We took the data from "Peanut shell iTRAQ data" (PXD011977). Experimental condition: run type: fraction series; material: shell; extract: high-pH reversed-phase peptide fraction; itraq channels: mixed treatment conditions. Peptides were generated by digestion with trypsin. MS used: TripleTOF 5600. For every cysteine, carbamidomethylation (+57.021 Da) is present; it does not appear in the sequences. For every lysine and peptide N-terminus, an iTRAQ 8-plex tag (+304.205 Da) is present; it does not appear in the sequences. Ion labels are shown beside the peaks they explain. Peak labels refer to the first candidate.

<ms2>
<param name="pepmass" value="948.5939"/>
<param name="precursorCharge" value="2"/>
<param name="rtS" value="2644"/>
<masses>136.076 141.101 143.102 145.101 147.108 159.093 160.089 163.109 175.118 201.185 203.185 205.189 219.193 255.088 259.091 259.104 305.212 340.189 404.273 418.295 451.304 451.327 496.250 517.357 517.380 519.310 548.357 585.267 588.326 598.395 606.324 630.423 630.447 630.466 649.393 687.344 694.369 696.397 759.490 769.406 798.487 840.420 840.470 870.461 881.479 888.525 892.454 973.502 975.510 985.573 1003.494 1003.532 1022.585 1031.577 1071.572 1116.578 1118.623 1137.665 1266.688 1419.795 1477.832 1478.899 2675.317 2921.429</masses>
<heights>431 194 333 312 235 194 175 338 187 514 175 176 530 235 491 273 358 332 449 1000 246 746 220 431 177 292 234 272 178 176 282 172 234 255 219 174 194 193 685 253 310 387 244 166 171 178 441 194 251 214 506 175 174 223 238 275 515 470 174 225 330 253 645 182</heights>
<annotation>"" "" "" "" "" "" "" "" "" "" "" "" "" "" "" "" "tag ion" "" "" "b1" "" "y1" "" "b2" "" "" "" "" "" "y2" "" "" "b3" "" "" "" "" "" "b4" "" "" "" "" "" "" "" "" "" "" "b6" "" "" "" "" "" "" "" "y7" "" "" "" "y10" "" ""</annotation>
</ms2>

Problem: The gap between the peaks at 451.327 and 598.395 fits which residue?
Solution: For a gap of 147.068, the match is phenylalanine (F), with residue mass 147.068.

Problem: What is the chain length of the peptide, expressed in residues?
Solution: It has 11 residues.

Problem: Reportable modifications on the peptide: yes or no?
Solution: No reportable modification.

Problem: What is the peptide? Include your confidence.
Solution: IVIEPEILSFK (confidence 99%)

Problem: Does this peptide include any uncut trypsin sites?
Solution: No missed sites.

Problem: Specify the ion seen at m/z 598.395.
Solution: The signal at m/z 598.395 is annotated y2: the last 2 residues (FK), charge 1+.